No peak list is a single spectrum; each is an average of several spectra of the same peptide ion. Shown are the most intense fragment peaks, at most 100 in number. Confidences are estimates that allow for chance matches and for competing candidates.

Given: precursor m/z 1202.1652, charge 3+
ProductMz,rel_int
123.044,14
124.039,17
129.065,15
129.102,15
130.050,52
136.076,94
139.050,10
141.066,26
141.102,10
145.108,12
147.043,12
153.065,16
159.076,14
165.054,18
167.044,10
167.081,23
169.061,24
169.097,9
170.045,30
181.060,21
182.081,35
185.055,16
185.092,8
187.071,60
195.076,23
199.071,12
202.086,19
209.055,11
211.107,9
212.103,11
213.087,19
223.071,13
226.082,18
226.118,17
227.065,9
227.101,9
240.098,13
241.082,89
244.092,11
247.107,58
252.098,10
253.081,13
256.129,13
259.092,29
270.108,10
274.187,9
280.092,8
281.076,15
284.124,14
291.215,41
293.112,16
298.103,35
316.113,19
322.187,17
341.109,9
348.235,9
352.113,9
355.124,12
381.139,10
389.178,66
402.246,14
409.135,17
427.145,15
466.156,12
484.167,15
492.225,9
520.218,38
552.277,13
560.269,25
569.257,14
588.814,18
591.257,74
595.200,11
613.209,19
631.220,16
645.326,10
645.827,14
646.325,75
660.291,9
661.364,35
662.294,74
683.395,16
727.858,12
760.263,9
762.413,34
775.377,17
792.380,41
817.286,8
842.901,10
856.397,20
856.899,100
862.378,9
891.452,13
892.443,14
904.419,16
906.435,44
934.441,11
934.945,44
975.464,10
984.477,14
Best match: (itraq4)-EDMAALEK(itraq4)DYEEVGVDS(ph)VEGEGEEEGEEY (likely); alternatively (itraq4)-EDMAALEK(itraq4)DYEEVGVDSVEGEGEEEGEEY(ph) (unlikely)
Peak identities, assuming the first:
136.08: Imm-Y
145.11: intact tag
182.08: y1+
226.08: internal GEG-H2O
244.09: internal GEG
293.11: y2-H2O+
298.10: internal EGE-H2O
316.11: internal EGE
389.18: b2+
492.23: a3+
520.22: b3+
588.81: b8++
591.26: b4+
646.33: b9++
662.29: b5+
727.86: b10++
775.38: b6+
792.38: b11++
856.90: b12++
904.42: b7+
906.44: b13++
934.95: b14++
984.48: b15++

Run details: The sample derives from Plasmodium falciparum. Fragment ions were generated by HCD.